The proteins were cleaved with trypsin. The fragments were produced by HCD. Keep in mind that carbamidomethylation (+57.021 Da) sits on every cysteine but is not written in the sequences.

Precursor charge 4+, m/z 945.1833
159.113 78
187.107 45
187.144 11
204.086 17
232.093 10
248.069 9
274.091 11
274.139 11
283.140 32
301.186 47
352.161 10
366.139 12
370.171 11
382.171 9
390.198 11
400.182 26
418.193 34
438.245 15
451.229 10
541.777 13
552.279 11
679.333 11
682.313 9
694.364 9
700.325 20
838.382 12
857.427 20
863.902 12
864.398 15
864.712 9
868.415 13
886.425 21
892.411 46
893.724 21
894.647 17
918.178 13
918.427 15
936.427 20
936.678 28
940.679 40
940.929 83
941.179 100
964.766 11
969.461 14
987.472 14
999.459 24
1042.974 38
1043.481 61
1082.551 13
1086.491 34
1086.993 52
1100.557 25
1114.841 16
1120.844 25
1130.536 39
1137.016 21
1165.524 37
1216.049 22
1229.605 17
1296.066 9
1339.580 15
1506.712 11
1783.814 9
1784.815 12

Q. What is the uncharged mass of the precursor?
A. 3776.704 Da, from (m/z − 1.00728) × 4.

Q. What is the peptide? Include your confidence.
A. SVSGSPGQSVTISCTGTSSDVGGYNYVSWYQQHPGK
Probability: 0.99

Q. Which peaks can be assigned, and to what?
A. 159.113 a(2)+ | 187.107 b(2)+ | 232.093 int(SGS) | 248.069 int(SC) | 274.139 b(3)+ | 283.140 int(PGQ) | 301.186 y(3)+ | 370.171 int(SPGQ) | 390.198 a(5)+ | 400.182 b(5)-H2O+ | 418.193 b(5)+ | 438.245 y(4)+ | 682.313 b(8)-H2O+ | 694.364 y(6)+ | 700.325 b(8)+ | 857.427 y(7)+ | 863.902 y(14)++ | 864.398 y(14)++ iso1 | 868.415 b(10)-H2O+ | 886.425 b(10)+ | 892.411 y(15)++ | 940.679 prec-H2O++++ | 940.929 prec-NH3++++ | 941.179 prec-NH3++++ iso1 | 964.766 y(26)+++ | 969.461 b(11)-H2O+ | 987.472 b(11)+ | 999.459 y(17)++ | 1042.974 y(18)++ | 1043.481 y(18)++ iso1 | 1082.551 b(12)-H2O+ | 1086.491 y(19)++ | 1086.993 y(19)++ iso1 | 1100.557 b(12)+ | 1120.844 y(31)+++ | 1130.536 y(9)+ | 1137.016 y(20)++ | 1165.524 y(21)++ | 1216.049 y(22)++ | 1229.605 y(10)+ | 1296.066 y(23)++ | 1339.580 y(24)++ | 1506.712 y(12)+ | 1783.814 y(15)+ | 1784.815 y(15)+ iso1

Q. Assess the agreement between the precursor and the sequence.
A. Since the calculated m/z is 945.1826, the error works out to +0.7 ppm.